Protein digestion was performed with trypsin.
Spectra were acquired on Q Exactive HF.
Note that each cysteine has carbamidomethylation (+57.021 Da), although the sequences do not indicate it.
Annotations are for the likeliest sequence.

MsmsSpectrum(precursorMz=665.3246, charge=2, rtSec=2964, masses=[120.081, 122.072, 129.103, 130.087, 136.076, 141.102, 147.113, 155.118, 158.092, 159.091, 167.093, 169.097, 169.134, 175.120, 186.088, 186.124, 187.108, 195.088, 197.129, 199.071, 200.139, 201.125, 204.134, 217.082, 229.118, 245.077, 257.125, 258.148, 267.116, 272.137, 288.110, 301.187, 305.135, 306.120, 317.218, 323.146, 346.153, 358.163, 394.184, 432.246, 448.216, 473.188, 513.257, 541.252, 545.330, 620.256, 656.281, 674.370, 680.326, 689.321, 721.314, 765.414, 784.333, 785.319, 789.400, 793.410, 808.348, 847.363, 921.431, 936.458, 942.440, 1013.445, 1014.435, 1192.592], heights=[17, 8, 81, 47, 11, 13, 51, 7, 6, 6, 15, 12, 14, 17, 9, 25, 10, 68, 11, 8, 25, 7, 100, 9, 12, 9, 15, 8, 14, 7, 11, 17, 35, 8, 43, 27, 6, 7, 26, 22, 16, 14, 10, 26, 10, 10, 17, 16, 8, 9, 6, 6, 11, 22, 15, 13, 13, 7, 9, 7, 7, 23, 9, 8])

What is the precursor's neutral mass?
It comes to 1328.635 Da, via (m/z − 1.00728) × 2.

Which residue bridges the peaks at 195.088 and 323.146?
Delta = 128.058; match: glutamine (Q) (residue mass 128.059).

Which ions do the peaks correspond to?
ion	m/z
y1 +K	147.113
y2 +G	204.134
y3 +L	317.218
y4 +D	432.246
y5 +L	545.330
y6 +E	674.370
y7 +N(deam)	789.400
y8 +F	936.458
y11 +GQA	1192.592
b2 +HG	195.088
b3 +Q	323.146
b4 +A	394.184
b5 +F	541.252
b6 +N(deam)	656.281
b7 +E	785.319
b9 +LD	1013.445
y1-H2O	129.103
y1-NH3	130.087
y2-H2O	186.124
y2-NH3	187.108
b3-H2O	305.135
b3-NH3	306.120
a2	167.093
a5	513.257
internal-GQ-CO	158.092
internal-GQ	186.088
internal-LD-CO	201.125
internal-N(deam)E-CO	217.082
internal-LD	229.118
internal-N(deam)E	245.077
internal-GQA	257.125
internal-N(deam)EL	358.163
internal-N(deam)ELD	473.188
imm(F)	120.081

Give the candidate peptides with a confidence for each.
1. HGQAFN(deam)ELDLGK [0.99]

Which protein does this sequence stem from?
Macrodomain Ori protein (PMI3296, B4F1T7, Proteus mirabilis), residues 38 to 49.